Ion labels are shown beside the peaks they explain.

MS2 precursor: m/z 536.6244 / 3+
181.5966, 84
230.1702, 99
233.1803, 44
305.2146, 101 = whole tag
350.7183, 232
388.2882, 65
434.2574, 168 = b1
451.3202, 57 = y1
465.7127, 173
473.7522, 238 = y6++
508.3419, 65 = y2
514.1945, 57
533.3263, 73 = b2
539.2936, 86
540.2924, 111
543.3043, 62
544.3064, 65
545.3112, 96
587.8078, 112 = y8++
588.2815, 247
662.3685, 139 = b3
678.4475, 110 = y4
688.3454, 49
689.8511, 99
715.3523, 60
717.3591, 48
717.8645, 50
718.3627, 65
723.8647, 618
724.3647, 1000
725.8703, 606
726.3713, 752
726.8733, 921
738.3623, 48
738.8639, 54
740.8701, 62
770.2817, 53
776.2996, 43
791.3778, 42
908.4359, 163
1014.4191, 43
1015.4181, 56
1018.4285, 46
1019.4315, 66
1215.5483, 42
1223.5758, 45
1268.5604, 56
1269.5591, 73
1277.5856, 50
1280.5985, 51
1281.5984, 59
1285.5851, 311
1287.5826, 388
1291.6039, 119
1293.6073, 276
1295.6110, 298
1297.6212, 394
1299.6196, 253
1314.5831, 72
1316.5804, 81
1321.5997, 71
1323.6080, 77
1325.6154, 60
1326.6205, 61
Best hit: (tmtpro)-EVEMDAVGK(tmtpro) with a sodium ion in place of a proton (+21.982 Da) (unlocalised)
Confidence: 0.40
Runners-up: another sequence or form (0.60)
Measured neutral mass: 1606.851 Da

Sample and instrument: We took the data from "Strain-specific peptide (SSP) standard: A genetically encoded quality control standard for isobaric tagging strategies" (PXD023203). Origin (species): Mus musculus. Recorded for this sample: material: liver; mixed channels: liver from 8 mouse strains (129S1/SvImJ, A/J, C57BL/6J, CAST/EiJ, NOD/ShiLtJ, NZO/HlLtJ, PWK/PhJ, WSB/EiJ). Digested with trypsin. Peptides were fragmented with HCD and the spectra were recorded on Orbitrap Eclipse.